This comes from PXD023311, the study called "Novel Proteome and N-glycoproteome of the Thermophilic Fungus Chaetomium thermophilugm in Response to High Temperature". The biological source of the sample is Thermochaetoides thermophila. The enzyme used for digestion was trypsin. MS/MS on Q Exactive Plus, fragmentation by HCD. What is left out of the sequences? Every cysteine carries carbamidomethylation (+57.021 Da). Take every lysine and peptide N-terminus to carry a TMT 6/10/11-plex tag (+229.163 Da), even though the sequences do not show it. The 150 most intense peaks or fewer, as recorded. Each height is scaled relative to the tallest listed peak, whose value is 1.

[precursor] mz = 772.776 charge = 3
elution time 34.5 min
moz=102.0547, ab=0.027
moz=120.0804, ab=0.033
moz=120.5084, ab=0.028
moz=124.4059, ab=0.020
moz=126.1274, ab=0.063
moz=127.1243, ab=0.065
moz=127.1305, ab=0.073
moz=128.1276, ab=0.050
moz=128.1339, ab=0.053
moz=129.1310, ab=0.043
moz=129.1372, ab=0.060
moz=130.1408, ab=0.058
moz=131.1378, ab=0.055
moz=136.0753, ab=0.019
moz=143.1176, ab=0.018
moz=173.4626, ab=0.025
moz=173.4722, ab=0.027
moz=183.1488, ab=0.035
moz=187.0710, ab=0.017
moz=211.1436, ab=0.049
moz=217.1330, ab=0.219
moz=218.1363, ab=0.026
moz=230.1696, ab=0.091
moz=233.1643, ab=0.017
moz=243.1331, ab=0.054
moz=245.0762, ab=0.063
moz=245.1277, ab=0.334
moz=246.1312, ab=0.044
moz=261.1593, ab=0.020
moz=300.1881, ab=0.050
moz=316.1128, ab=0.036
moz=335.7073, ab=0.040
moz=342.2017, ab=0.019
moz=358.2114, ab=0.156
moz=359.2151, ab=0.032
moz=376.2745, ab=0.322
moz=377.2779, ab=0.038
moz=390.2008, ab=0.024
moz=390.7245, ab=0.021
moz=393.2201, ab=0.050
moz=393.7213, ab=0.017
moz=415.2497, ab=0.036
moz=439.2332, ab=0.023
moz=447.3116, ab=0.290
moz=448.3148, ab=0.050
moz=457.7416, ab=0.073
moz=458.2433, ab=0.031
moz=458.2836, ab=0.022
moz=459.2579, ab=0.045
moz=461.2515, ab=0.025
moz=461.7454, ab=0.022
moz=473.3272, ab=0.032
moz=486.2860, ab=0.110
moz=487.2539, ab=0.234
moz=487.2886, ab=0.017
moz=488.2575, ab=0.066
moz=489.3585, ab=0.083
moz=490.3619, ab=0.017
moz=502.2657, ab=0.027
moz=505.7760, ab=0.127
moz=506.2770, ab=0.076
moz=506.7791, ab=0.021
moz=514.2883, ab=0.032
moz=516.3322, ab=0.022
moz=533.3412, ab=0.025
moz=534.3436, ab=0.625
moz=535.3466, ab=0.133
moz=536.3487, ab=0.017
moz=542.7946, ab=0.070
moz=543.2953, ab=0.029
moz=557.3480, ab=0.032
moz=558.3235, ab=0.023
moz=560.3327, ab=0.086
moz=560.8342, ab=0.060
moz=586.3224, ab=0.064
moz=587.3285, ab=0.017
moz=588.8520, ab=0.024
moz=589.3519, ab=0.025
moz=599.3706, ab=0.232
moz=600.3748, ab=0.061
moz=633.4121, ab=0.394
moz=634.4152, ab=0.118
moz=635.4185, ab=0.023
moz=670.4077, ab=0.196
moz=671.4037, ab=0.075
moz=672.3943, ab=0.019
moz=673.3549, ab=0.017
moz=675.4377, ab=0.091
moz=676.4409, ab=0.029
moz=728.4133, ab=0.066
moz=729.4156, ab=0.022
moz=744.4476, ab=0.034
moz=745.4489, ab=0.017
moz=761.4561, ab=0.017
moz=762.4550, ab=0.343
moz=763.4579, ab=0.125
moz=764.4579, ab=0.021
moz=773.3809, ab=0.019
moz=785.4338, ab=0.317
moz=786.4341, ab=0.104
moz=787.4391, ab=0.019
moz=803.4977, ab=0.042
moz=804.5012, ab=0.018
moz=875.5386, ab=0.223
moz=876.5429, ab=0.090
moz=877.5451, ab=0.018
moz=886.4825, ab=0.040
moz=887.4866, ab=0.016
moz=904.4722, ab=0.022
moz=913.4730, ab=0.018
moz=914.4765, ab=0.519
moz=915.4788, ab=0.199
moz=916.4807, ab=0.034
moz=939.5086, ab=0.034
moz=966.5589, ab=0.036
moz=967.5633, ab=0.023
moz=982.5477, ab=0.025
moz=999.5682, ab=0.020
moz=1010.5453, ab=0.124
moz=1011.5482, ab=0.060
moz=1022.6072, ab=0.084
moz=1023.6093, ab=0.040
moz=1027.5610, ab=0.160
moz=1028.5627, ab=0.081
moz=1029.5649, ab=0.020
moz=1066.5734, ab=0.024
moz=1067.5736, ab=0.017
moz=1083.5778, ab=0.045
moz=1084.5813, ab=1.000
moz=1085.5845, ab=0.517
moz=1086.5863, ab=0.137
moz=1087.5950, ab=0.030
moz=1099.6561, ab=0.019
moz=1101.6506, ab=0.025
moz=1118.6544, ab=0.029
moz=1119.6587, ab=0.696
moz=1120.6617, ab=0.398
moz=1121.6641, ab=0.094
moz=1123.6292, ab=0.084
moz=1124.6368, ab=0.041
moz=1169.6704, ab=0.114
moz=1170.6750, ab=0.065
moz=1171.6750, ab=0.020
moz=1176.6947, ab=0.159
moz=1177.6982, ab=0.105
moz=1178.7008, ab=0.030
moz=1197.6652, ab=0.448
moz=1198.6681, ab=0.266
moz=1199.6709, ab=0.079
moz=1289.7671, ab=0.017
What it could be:
- GQALADELGIPFLEVSAK (99%)
Theoretical neutral mass: 2315.3142 Da
Share of listed intensity explained: 82%
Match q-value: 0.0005
Protein: GTP-binding protein (CTHT_0032610, G0S584)
Residues: 106-123
Protein's organism: Chaetomium thermophilum
Precursor neutral mass: 2315.306 Da
Order not shown by the fragments: G1-Q2
Fragment matches: 376.2745 is y1 | 447.3116 is y2 | 534.3436 is y3 | 633.4121 is y4 | 762.4550 is y5 | 875.5386 is y6 | 1022.6072 is y7 | 1119.6587 is y8 | 560.3327 is y8 2+ | 1289.7671 is y10 | 415.2497 is b2 | 486.2860 is b3 | 599.3706 is b4 | 670.4077 is b5 | 785.4338 is b6 | 914.4765 is b7 | 1027.5610 is b8 | 1084.5813 is b9 | 1197.6652 is b10 | 516.3322 is y3-H2O | 744.4476 is y5-H2O | 1101.6506 is y8-H2O | 1066.5734 is b9-H2O | 886.4825 is a7 | 999.5682 is a8 | 1169.6704 is a10 | 183.1488 is int. IP-CO | 187.0710 is int. AD | 211.1436 is int. IP | 217.1330 is int. PF-CO | 233.1643 is int. FL-CO | 243.1331 is int. EL | 245.0762 is int. DE | 245.1277 is int. PF | 261.1593 is int. FL | 316.1128 is int. ADE | 342.2017 is int. LEV | 358.2114 is int. IPF | 390.2008 is int. FLE | 487.2539 is int. PFLE | 586.3224 is int. PFLEV | 673.3549 is int. PFLEVS | 102.0547 is immonium E | 120.0804 is immonium F | 230.1696 is cleaved tag | 126.1274 is tag reporter | 127.1243 is tag reporter | 127.1305 is tag reporter | 128.1276 is tag reporter | 128.1339 is tag reporter | 129.1310 is tag reporter | 129.1372 is tag reporter | 130.1408 is tag reporter | 131.1378 is tag reporter | 218.1363 is int. PF-CO iso1 | 246.1312 is int. PF iso1 | 359.2151 is int. IPF iso1 | 377.2779 is y1 iso1 | 448.3148 is y2 iso1 | 487.2886 is b3 iso1 | 488.2575 is int. PFLE iso1 | 535.3466 is y3 iso1 | 536.3487 is y3 iso2 | 560.8342 is y8 2+ iso1 | 587.3285 is int. PFLEV iso1 | 600.3748 is b4 iso1 | 634.4152 is y4 iso1 | 635.4185 is y4 iso2 | 745.4489 is y5-H2O iso1 | 763.4579 is y5 iso1 | 764.4579 is y5 iso2 | 786.4341 is b6 iso1 | 787.4391 is b6 iso2 | 876.5429 is y6 iso1 | 877.5451 is y6 iso2 | 887.4866 is a7 iso1 | 915.4788 is b7 iso1 | 916.4807 is b7 iso2 | 1023.6093 is y7 iso1 | 1028.5627 is b8 iso1 | 1029.5649 is b8 iso2 | 1067.5736 is b9-H2O iso1 | 1085.5845 is b9 iso1 | 1086.5863 is b9 iso2 | 1087.5950 is b9 iso3 | 1120.6617 is y8 iso1 | 1121.6641 is y8 iso2 | 1170.6750 is a10 iso1 | 1171.6750 is a10 iso2 | 1198.6681 is b10 iso1 | 1199.6709 is b10 iso2